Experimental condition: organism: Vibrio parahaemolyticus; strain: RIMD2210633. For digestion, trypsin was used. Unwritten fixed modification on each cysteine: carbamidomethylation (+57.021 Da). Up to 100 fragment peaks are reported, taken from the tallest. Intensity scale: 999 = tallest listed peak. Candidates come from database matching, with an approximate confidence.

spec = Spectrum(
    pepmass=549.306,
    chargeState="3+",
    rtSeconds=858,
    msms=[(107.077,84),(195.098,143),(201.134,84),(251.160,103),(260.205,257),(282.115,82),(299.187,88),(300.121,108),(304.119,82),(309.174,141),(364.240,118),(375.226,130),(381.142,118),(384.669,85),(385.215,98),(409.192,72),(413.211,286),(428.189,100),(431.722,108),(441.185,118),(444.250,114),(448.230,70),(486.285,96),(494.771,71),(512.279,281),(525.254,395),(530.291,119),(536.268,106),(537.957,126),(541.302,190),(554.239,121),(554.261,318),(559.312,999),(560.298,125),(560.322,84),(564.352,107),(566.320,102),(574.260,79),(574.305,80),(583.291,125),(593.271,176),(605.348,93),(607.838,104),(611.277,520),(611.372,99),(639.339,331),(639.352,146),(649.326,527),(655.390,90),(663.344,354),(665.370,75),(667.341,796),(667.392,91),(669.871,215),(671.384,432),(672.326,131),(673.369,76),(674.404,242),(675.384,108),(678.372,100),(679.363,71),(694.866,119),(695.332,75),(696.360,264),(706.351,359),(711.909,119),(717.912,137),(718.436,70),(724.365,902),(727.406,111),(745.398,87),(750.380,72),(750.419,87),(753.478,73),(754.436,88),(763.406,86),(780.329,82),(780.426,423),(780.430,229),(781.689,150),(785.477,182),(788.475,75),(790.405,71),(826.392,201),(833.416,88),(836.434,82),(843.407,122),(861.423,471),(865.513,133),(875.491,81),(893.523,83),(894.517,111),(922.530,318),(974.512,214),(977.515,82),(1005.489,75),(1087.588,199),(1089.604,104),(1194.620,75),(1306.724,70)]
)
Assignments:
y3	375.226
y5	559.312
y7	785.477
y8	922.530
y12++	669.871
b6	611.277
b7	724.365
b8	861.423
b9	974.512
b10	1087.588
y4-H2O	444.250
y5-H2O	541.302
b6-H2O	593.271
b7-H2O	706.351
b8-H2O	843.407
int. PSD	300.121
Best hit: GHITDSLHILPSDIK 98%
PTMs: none | Chemical formula: C73H120N20O23 | Monoisotopic mass: 1644.8835 Da | Matched intensity: 30% | Bond coverage: 7 of 14 | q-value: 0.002 | Precursor neutral mass: 1644.896 Da | Residues the ladder does not order: G1-I3, T4-S6, P11-S12, D13-K15